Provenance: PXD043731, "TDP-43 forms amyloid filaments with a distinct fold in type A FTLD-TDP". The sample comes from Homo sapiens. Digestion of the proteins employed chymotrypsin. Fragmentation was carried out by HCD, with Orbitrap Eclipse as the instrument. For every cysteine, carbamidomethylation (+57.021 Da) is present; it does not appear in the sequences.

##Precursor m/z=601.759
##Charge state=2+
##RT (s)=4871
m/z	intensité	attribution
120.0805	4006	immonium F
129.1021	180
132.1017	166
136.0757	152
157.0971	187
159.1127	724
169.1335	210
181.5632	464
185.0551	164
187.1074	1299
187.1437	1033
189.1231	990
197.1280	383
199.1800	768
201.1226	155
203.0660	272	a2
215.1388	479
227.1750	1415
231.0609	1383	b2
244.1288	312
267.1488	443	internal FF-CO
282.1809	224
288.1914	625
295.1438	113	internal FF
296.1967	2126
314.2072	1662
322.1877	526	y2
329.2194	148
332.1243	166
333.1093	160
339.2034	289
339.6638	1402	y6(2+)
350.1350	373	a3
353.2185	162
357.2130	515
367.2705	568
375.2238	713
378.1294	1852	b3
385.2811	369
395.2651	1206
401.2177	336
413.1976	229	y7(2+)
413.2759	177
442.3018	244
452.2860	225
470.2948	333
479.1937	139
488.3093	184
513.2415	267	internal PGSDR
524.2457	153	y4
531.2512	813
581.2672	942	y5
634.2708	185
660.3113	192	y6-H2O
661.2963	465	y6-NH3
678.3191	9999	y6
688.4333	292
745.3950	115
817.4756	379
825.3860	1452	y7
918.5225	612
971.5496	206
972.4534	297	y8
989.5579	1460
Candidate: DDFFPGSDRF
Est. probability: 0.99
Next best: none close
PTMs: none
Elemental formula: C55H71N13O18
Theoretical neutral mass: 1201.5040 Da
Explained intensity: 51%
Backbone bonds with an ion: 6 of 9
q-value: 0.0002
Precursor neutral mass: 1201.503 Da
Stretches of unproven order: S7-D8, R9-F10
Likely also present: TLATETVRSIL/2 at m/z 602.35, with y1 132.1017, b2 215.1388, y6 688.4333, y7 817.4756, y8 918.5225, y9 989.5579